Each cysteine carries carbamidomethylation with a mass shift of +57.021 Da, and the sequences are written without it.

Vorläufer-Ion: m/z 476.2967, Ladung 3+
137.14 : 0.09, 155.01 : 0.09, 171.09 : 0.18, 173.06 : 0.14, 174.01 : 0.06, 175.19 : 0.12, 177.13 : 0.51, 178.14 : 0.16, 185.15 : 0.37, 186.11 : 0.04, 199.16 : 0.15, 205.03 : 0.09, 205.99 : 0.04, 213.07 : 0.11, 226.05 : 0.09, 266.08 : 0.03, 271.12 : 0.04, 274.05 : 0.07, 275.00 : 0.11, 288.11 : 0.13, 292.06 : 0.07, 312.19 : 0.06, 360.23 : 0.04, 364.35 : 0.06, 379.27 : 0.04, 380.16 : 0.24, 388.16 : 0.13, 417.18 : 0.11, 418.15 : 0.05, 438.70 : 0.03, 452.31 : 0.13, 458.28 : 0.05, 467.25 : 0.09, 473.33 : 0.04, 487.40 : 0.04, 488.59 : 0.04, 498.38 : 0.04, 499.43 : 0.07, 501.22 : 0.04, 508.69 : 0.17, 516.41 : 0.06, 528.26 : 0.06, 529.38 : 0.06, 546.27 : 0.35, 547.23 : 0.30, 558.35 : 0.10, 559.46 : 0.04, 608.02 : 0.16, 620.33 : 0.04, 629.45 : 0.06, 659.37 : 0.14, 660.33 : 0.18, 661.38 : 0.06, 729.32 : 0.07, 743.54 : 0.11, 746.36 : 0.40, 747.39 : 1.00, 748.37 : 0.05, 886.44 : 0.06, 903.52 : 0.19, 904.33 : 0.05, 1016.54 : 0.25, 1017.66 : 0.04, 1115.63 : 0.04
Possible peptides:
#1 LVVVLCNLK[+8.0142]PQK[+8.0142], 0.99
Chemical formula: C52[13C]12H115N13[15N]4O16S
Calculated mass: 1425.8712 Da
Precursor mass error: -2.1 ppm
Bond coverage: 9 of 11
Protein match: Tyrosine--tRNA ligase, cytoplasmic (YARS1, P54577)
Observed mass: 1425.868 Da
Labelled peaks:
- 137.14: y1-H2O+
- 155.01: y1+
- 185.15: a2+
- 213.07: b2+
- 266.08: y2-NH3+
- 312.19: b3+
- 380.16: y3+
- 452.31: y7++
- 498.38: y4-H2O+
- 508.69: y8++
- 516.41: y4+
- 558.35: y9++
- 608.02: y10++
- 629.45: y5+
- 743.54: y6+
- 886.44: y7-NH3+
- 903.52: y7+
- 904.33: y7+ iso1
- 1016.54: y8+
- 1017.66: y8+ iso1
- 1115.63: y9+

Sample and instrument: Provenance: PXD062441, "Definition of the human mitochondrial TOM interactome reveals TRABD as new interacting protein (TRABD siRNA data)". The sample analysed here came from Homo sapiens. The sample: strain: HEK293 Flp-In T-REx; material: whole cell lysate; medium: SILAC DMEM high glucose with 10% dialyzed FBS; time: 72 h after siRNA transfection; silac mix: TRABD siRNA versus non-targeting siRNA. Proteolysis was carried out with trypsin. Mass spectrometer Orbitrap Ascend, fragmentation HCD. Fragments were measured at unit resolution, so match them within 0.5 m/z.